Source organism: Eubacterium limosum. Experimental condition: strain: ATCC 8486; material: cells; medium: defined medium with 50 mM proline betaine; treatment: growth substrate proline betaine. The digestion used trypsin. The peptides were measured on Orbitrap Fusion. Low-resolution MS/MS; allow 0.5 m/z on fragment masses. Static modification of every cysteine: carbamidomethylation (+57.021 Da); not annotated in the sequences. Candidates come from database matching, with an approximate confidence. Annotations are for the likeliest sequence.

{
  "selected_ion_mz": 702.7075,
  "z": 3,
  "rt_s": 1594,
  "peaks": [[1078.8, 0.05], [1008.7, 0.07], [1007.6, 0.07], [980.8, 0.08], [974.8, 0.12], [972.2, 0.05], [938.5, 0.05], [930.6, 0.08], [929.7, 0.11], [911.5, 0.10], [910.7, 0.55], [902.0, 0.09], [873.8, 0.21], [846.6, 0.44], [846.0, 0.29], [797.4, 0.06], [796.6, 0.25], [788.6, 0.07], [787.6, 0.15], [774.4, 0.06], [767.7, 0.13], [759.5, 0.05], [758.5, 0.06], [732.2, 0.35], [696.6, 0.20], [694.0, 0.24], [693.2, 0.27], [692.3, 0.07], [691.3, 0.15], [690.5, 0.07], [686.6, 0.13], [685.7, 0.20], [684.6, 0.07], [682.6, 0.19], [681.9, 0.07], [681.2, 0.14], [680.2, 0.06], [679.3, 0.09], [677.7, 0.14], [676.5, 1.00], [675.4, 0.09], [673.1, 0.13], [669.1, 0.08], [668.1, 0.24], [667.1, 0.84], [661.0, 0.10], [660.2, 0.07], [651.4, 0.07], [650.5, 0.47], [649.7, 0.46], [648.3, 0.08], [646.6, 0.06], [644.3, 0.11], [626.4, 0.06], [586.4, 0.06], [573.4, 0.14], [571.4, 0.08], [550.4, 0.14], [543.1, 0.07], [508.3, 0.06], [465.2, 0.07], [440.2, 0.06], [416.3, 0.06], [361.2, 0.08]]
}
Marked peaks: 361.2 [y3 +LTK], 573.4 [y5 +PD], 787.6 [y7 +TL], 1007.6 [y9 +GY], 1078.8 [y10 +A], 667.1 [y12++ +RV], 732.2 [y13++ +E], 796.6 [y14++ +E], 846.0 [y15++ +V], 910.7 [y16++ +E], 974.8 [y17++ +K], 650.5 [y17+++], 679.3 [y18+++ +S], 416.3 [b4], 644.3 [b6 +VE], 929.7 [b8 +ER], 550.4 [b10++ +VA], 767.7 [b14++], 873.8 [b16++ +PD], 980.8 [b18++ +LT], 626.4 [b6-H2O], 788.6 [y7 M+1], 930.6 [b8 M+1]
Top candidate: ASKEVEERVAGYTLPDLTK (prob. 0.99)
Mods: none
Monoisotopic mass: 2105.1004 Da
Explained intensity: 44%
Neutral mass: 2105.101 Da
Stretches of unproven order: G11-Y12, T13-L14, P15-D16, L17-T18